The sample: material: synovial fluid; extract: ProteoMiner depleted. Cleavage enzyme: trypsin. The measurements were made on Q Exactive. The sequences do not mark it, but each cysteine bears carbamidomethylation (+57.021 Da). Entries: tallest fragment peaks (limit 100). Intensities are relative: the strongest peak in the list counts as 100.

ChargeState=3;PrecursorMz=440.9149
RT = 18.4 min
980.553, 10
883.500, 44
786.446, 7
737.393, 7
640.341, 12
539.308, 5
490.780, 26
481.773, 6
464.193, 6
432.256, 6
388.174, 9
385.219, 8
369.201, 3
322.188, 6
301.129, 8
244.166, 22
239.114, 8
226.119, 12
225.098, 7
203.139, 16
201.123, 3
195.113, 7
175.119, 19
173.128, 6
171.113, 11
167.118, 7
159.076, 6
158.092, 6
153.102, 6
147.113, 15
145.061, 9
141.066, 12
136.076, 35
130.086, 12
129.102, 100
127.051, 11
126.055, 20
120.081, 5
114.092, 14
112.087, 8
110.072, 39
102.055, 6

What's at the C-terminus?
K, lysine.

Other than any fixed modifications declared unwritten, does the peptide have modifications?
No modification to report.

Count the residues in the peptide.
13 amino acid residues.

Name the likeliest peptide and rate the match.
GSVPPPSARVEPK [very high]

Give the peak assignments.
102.06: imm. E
112.09: imm. R-NH3
127.05: b2-H2O
129.10: y1-H2O
130.09: y1-NH3
145.06: b2
147.11: y1
226.12: b3-H2O
244.17: y2
385.22: int(RVE)
481.77: y9-H2O²⁺
490.78: y9²⁺
539.31: y10²⁺
640.34: int(PSARVE)
786.45: y7
883.50: y8
980.55: y9

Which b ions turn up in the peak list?
b2.